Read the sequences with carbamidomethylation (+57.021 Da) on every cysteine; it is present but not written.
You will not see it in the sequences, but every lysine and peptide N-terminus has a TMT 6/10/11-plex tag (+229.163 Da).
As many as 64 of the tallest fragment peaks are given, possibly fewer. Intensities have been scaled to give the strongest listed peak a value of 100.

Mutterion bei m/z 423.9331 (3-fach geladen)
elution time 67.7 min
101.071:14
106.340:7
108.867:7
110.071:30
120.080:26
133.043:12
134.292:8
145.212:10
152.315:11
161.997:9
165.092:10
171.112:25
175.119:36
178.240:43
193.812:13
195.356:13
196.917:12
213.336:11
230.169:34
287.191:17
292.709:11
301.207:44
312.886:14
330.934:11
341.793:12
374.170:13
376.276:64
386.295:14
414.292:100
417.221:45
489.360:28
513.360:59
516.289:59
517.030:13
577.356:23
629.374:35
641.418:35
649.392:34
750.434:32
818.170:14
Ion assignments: y1 +R at 175.119, y3 +NQ at 417.221, y4 +V at 516.289, y5 +L at 629.374, b1 +A at 301.207, b2 +I at 414.292, b3 +V at 513.360, b4 +Q at 641.418, a2 at 386.295, imm(Q) at 101.071, intact tag at 230.169
Rank 1: AIVQLVNQR (high)
Modifications: only the fixed ones | Elemental formula: C53[13C]4H101N16[15N]O15 | Monoisotopic mass: 1268.7768 Da | Error: +0.6 ppm | Share of listed intensity explained: 47% | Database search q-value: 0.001 | From protein: Platelet-activating factor acetylhydrolase IB subunit alpha1 (SDF2L1, A0ABI7X7S6) | Neutral mass: 1268.777 Da

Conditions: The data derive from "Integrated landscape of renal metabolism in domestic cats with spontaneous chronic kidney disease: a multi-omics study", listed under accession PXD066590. This one is from Felis catus. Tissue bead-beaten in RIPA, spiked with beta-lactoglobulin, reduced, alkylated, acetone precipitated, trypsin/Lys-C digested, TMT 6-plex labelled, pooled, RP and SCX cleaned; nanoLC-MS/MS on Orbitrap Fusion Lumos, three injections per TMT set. Proteolytic enzyme: trypsin. MS used: Orbitrap Fusion Lumos.